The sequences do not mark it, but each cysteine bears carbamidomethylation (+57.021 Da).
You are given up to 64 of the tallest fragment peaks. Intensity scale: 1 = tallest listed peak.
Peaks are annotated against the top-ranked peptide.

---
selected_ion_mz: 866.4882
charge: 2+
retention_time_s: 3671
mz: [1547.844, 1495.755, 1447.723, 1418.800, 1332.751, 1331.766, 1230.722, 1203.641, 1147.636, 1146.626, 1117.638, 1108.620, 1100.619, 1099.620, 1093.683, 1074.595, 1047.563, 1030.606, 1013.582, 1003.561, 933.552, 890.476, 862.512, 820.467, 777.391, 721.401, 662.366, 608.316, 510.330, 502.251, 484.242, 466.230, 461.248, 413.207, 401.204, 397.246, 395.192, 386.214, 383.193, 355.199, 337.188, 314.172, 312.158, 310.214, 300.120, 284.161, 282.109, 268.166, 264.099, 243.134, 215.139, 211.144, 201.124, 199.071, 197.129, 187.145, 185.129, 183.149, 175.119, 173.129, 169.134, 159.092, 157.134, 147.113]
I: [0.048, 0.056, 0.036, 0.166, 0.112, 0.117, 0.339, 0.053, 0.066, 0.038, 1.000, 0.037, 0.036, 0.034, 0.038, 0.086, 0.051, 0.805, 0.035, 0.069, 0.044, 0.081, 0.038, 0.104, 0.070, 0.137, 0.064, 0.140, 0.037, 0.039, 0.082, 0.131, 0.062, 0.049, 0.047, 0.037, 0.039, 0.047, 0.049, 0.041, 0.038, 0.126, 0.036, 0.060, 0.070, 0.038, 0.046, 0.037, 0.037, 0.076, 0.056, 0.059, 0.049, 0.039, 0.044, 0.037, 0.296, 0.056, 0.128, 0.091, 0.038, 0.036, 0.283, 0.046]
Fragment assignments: y(1) (175.12), y(4) (461.25), y(5) (608.32), y(6) (721.40), y(7) (820.47), y(8) (933.55), y(9) (1030.61), y(10) (1117.64), y(11) (1230.72), y(12) (1331.77), y(13) (1418.80), y(14) (1547.84), b(2) (185.13), b(3) (314.17), b(4) (401.20), b(5) (502.25), y(9)-17 (1013.58), y(10)-18 (1099.62), y(10)-17 (1100.62), b(4)-18 (383.19), b(5)-18 (484.24), a(2) (157.13), int IS-28 (173.13), int PI-28 (183.15), int TI-28 (187.15), int TI-18 (197.13), int IS (201.12), int PI (211.14), int TI (215.14), int LE (243.13), int PIV (310.21), int SPIV (397.25)
Putative peptide: ALESTISPIVIFATNR
Conf.: confident, 99%
Also possible: -
Formula: C78H130N20O24
Monoisotopic mass: 1730.9567 Da
Mass error: +3.0 ppm
Intensity explained: 73%
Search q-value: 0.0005
Order not shown by the fragments: A1-L2, A13-N15

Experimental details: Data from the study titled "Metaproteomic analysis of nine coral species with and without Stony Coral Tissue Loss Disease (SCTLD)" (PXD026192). The sample: organism: Meandrina meandrites; material: coral nubbin (tissue with skeleton). The sample was digested using trypsin. The instrument was Orbitrap Fusion Lumos.